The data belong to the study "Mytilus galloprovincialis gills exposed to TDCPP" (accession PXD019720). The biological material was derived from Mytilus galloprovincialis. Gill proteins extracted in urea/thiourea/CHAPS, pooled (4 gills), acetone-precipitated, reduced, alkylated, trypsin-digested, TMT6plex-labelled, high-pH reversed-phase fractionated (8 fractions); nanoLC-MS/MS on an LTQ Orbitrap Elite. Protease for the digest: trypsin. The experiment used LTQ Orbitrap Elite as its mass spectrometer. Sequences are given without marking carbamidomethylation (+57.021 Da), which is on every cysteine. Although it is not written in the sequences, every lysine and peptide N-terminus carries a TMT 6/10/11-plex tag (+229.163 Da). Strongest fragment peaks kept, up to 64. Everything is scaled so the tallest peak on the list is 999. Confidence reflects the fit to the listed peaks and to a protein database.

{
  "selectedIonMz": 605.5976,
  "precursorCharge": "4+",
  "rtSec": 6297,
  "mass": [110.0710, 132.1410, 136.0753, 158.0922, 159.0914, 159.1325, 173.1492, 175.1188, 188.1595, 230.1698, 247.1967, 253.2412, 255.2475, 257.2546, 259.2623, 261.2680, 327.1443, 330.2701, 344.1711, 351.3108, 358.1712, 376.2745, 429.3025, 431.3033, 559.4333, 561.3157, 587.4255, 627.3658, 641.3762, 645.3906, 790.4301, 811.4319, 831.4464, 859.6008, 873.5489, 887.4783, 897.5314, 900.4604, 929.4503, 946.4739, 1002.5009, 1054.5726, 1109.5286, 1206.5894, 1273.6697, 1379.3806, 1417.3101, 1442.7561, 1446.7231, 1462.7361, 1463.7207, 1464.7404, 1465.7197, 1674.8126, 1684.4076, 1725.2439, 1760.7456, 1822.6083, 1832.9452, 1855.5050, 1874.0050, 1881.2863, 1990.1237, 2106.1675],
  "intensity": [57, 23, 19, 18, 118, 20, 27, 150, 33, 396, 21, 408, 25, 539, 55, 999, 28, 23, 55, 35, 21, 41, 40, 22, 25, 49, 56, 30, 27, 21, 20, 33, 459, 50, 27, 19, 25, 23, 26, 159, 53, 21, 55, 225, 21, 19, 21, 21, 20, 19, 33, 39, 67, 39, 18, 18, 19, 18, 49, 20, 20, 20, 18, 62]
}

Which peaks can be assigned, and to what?
y1 175.1188, y4 561.3157, y7 831.4464, y8 946.4739, y9 1109.5286, y10 1206.5894, y14 1832.9452, b1 587.4255, y1-NH3 158.0922, y2-NH3 344.1711, y8-NH3 929.4503, a1 559.4333, int(GNVS) 358.1712, int(PDGK) 627.3658, int(PDGKPY) 887.4783, imm. Y 136.0753, imm. W 159.0914, whole tag 230.1698

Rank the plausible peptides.
KPDGKPYN[Deamidated]GNVSIWR
Confidence in the match: almost certain, 99%
Close rivals: -

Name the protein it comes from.
Transglutaminase 1 (MGAL_10B021275, A0A8B6FEN0), residues 512 to 526 (other genes whose proteins hold it: 1).

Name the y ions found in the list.
y1, y4, y7, y8, y9, y10 and y14.

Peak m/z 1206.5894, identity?
The peak at m/z 1206.5894 comes from y10, that is, the last 10 residues (PYNGNVSIWR), charge 1+.

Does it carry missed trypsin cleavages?
Zero missed sites.